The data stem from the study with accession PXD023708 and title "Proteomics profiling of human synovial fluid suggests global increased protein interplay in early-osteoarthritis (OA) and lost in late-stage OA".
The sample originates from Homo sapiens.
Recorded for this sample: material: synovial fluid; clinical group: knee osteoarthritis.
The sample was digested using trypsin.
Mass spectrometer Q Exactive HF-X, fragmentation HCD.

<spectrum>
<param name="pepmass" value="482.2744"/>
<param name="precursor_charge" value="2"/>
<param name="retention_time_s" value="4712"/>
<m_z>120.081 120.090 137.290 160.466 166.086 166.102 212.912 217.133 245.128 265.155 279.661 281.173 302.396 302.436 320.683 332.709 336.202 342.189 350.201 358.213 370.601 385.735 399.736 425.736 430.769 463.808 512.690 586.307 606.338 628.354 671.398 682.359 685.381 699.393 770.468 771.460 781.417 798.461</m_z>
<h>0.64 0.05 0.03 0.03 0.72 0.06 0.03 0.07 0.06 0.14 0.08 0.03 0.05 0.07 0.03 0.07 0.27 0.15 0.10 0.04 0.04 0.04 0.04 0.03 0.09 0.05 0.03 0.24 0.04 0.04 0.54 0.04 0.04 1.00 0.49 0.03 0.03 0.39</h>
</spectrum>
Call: ANRPFLVF
Estimated confidence: 0.95
Modified residues: none | Precursor mass error: +0.5 ppm | Share of listed intensity explained: 78% | Bond coverage: 4 of 7 | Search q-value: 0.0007 | Taxon: Homo sapiens | Neutral mass: 962.534 Da | Specificity: one end was not made by the enzyme | Residues whose order the peaks leave open: A1-R3, P4-F5
Fragment assignments:
120.081: imm. F
166.086: y1+
217.133: internal PF-CO
245.128: internal PF
265.155: y2+
342.189: b3+
350.201: b6++
358.213: internal PFL
399.736: b7++
586.307: b5+
671.398: a6+
699.393: b6+
770.468: a7+
798.461: b7+